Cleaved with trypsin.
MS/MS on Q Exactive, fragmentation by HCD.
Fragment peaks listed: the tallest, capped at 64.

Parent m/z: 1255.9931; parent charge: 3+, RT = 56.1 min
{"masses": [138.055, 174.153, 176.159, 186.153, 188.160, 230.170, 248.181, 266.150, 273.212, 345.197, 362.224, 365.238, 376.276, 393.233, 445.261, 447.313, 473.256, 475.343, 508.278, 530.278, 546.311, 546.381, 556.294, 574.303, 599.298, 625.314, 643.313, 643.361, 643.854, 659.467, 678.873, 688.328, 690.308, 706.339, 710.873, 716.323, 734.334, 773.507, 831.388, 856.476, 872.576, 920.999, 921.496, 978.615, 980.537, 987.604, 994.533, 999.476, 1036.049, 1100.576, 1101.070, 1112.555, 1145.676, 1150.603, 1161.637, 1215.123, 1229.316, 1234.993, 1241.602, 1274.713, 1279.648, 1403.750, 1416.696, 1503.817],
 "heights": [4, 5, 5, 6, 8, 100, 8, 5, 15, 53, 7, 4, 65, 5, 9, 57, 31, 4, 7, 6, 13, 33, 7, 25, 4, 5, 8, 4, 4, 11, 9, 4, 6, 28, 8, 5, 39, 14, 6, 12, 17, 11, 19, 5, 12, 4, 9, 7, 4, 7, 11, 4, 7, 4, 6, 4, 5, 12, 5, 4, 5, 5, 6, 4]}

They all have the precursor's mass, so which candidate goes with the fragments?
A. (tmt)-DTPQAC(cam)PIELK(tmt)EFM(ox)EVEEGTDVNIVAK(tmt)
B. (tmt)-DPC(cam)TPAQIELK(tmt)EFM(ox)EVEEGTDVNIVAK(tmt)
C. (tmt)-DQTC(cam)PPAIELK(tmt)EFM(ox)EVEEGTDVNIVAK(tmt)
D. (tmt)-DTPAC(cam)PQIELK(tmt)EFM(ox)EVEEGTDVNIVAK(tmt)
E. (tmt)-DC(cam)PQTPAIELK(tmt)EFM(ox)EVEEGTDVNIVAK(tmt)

Answer: C, (tmt)-DQTC(cam)PPAIELK(tmt)EFM(ox)EVEEGTDVNIVAK(tmt).

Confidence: confident
Assignments: 230.170 [cleaved tag]; 266.150 [internal PPA]; 345.197 [b1]; 376.276 [y1]; 445.261 [a2]; 447.313 [y2]; 473.256 [b2]; 508.278 [internal PPAIE]; 546.311 [a3]; 546.381 [y3]; 556.294 [b3-H2O]; 574.303 [b3]; 659.467 [y4]; 706.339 [a4]; 716.323 [b4-H2O]; 734.334 [b4]; 773.507 [y5]; 831.388 [b5]; 856.476 [b11++]; 872.576 [y6]; 920.999 [b12++]; 921.496 [b12++ isotope]; 987.604 [y7]; 994.533 [b13++]; 999.476 [b7]; 1112.555 [b8]; 1145.676 [y9]; 1241.602 [b9]; 1274.713 [y10]; 1403.750 [y11]